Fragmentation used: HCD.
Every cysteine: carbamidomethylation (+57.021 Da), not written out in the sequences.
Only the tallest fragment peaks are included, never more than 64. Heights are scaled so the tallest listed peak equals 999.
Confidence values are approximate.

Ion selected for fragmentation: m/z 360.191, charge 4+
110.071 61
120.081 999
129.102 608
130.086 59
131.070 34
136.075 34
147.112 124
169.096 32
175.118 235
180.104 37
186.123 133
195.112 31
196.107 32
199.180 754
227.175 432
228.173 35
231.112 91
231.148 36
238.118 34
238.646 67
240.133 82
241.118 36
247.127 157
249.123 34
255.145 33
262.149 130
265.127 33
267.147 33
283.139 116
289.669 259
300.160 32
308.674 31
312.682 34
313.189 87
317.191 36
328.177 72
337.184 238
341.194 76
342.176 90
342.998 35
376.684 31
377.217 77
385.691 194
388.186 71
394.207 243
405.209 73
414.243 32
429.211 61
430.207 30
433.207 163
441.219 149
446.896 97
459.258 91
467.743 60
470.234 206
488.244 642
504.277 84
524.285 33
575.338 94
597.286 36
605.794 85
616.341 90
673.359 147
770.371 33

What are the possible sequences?
VKEFFNGKEPSR
Confidence: 99%
Close rivals: -

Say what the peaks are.
  120.081 Imm-F
  175.118 y1+
  180.104 y3++
  186.123 GK internal
  228.173 b2+
  262.149 y2+
  300.160 y5-NH3++
  308.674 y5++
  328.177 y6-H2O++
  337.184 y6++
  341.194 y3-H2O+
  342.176 y3-NH3+
  385.691 y7-NH3++
  394.207 y7++
  405.209 KEF internal
  429.211 NGKE internal
  446.896 y11+++
  467.743 y8++
  470.234 y4-H2O+
  488.244 y4+
  504.277 b4+
  597.286 y10-NH3++
  605.794 y10++
  616.341 y5+
  673.359 y6+
  770.371 y7-NH3+